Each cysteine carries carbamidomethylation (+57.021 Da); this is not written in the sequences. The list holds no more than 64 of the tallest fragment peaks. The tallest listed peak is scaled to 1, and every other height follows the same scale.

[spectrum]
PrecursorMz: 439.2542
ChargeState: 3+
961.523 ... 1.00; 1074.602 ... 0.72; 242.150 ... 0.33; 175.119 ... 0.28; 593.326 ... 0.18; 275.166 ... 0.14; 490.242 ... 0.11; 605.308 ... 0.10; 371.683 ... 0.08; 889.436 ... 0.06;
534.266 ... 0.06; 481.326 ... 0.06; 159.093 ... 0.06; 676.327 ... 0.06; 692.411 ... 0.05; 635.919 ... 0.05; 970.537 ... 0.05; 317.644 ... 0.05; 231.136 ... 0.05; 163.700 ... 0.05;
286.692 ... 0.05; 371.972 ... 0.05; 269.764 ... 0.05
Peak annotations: 175.119 is y1; 231.136 is y3-NH3++; 242.150 is b2; 275.166 is y4++; 490.242 is internal DAFR; 593.326 is y10-NH3++; 961.523 is y8; 1074.602 is y9
Potential peptides:
1. IQLPTVDAFRR | highly likely, 90%
Modified residues: none
Elemental formula: C59H98N18O16
Monoisotopic mass: 1314.7408 Da
Mass error: -0.0 ppm
Protein's organism: Caenorhabditis elegans

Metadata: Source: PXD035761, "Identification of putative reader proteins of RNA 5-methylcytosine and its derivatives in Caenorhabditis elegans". Sample origin: Caenorhabditis elegans. Conditions of this sample: material: whole worm lysate, RNA bait pulldown; time: gravid adult; medium: NGM plates with E. coli HB101. Digestion: trypsin. MS instrument: Q Exactive. Charge deconvolution was applied to those fragments whose charge was readable.